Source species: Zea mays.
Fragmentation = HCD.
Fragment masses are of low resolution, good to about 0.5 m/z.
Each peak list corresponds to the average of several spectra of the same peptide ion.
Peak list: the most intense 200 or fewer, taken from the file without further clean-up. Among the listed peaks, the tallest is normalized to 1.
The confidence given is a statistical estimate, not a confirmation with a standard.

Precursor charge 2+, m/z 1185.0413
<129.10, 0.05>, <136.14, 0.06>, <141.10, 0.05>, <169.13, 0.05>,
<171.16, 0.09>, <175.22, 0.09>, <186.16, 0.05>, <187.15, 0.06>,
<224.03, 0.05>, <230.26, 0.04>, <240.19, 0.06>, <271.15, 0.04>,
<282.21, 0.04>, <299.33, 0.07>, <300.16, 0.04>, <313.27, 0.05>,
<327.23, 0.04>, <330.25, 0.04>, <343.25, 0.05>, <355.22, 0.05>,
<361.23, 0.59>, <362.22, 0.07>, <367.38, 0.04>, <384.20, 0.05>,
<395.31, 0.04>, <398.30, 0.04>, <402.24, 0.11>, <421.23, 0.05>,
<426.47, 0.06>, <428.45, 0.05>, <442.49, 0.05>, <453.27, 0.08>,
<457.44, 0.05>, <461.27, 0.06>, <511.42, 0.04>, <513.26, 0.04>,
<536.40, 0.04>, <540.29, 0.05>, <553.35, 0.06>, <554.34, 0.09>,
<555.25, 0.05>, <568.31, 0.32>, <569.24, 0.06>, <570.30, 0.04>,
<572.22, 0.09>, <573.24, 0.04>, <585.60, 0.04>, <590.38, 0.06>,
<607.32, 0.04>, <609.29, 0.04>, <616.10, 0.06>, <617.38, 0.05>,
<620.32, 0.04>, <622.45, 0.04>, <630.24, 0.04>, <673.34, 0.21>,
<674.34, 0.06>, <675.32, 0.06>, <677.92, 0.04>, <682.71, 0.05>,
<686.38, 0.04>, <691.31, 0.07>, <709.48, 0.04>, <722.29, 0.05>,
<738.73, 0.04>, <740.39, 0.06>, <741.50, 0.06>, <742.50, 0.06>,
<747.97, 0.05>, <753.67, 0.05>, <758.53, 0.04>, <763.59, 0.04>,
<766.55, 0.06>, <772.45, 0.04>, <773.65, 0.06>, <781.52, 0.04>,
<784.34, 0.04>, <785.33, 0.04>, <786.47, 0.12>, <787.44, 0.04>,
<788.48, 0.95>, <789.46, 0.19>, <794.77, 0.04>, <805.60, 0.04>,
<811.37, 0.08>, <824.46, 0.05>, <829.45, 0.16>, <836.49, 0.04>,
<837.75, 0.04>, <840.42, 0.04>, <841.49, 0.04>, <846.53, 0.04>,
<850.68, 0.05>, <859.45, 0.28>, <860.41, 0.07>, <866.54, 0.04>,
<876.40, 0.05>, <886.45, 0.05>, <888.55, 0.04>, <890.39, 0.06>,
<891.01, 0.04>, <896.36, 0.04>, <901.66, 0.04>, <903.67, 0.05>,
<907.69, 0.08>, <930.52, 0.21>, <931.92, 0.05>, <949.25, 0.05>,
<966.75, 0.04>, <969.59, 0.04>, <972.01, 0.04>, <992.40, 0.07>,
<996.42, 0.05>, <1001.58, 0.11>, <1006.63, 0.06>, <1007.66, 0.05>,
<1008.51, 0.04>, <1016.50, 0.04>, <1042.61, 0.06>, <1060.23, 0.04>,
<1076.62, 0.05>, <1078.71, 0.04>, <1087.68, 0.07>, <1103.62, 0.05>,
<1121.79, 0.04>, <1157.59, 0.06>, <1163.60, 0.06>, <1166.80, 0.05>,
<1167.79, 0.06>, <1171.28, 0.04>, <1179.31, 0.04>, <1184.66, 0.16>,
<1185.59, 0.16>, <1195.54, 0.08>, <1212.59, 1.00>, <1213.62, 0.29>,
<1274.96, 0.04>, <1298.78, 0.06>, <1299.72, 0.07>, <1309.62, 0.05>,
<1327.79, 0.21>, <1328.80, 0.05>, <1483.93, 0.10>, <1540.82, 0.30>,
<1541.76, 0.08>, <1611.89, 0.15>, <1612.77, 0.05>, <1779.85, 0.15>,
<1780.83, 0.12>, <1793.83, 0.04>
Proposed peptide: STQGTDPAAGGVDPNAAAPAGSDWR
How sure: high, 99%
Mods: none; Molecular formula: C98H149N31O38; Calculated mass: 2368.0680 Da; Intensity explained: 50%; Cleavages seen: 14 of 24
Fragment ions: 171.16 is b2-H2O; 175.22 is y1; 343.25 is y2-H2O; 361.23 is y2; 362.22 is y2 M+1; 572.22 is b6-H2O; 590.38 is b6; 620.32 is y5; 673.34 is y6-H2O; 691.31 is y6; 740.39 is b8-H2O; 758.53 is b8; 788.48 is y7; 789.46 is y7 M+1; 811.37 is b9-H2O; 829.45 is b9; 841.49 is y8-H2O; 859.45 is y8; 860.41 is y8 M+1; 886.45 is b10; 930.52 is y9; 1001.58 is y10; 1042.61 is b12; 1157.59 is b13; 1212.59 is y12; 1213.62 is y12 M+1; 1327.79 is y13; 1328.80 is y13 M+1; 1483.93 is y15; 1540.82 is y16; 1541.76 is y16 M+1; 1611.89 is y17; 1612.77 is y17 M+1; 1779.85 is y19; 1780.83 is y19 M+1